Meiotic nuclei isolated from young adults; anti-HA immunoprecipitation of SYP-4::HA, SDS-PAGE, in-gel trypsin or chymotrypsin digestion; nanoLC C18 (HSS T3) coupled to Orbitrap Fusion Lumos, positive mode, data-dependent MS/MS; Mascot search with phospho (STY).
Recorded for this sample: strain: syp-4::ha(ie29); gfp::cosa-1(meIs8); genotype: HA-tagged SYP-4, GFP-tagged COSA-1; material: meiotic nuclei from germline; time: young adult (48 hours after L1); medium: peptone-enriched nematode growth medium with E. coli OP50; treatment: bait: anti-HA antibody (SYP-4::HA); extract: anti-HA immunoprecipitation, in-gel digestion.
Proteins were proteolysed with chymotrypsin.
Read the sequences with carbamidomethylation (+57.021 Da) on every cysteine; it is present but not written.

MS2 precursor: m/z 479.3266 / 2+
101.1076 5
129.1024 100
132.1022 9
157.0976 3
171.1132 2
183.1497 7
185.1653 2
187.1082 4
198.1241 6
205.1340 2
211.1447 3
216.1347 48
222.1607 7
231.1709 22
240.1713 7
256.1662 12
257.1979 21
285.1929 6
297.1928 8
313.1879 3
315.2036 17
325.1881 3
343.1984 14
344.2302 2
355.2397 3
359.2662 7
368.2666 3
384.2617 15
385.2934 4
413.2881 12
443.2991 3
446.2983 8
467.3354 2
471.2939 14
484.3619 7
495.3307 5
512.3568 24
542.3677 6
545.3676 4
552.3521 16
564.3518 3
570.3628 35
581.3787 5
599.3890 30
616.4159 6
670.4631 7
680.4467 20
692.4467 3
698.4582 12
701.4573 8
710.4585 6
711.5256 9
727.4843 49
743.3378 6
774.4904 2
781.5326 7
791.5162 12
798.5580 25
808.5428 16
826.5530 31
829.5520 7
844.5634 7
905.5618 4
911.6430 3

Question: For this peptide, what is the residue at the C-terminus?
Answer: Leucine or isoleucine, written L/I.

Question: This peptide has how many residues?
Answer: Peptide length = 9 residues.

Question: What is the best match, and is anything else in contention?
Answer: KKGVVSKVL
Match probability: 99%

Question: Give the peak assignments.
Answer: a(1)+ at 101.1076; y(1)+ at 132.1022; y(2)+ at 231.1709; b(2)-NH3+ at 240.1713; int(GVV) at 256.1662; b(2)+ at 257.1979; int(KGV) at 285.1929; b(3)-NH3+ at 297.1928; int(VSK) at 315.2036; int(GVVS) at 343.1984; b(7)-H2O++ at 355.2397; y(3)+ at 359.2662; int(KGVV) at 384.2617; a(4)+ at 385.2934; b(4)+ at 413.2881; y(4)+ at 446.2983; a(5)+ at 484.3619; b(5)-NH3+ at 495.3307; b(5)+ at 512.3568; y(5)+ at 545.3676; b(6)-H2O+ at 581.3787; b(6)+ at 599.3890; y(7)+ at 701.4573; b(7)-NH3+ at 710.4585; b(7)+ at 727.4843; a(8)+ at 798.5580; b(8)-H2O+ at 808.5428; b(8)+ at 826.5530; y(8)+ at 829.5520

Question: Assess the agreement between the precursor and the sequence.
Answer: The theoretical m/z is 479.3264, which gives an error of +0.4 ppm.

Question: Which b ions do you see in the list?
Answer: b2, b4, b5, b6, b7 and b8.

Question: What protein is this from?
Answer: Histone H1.5 (hil-5, O01833), residues 89 to 97.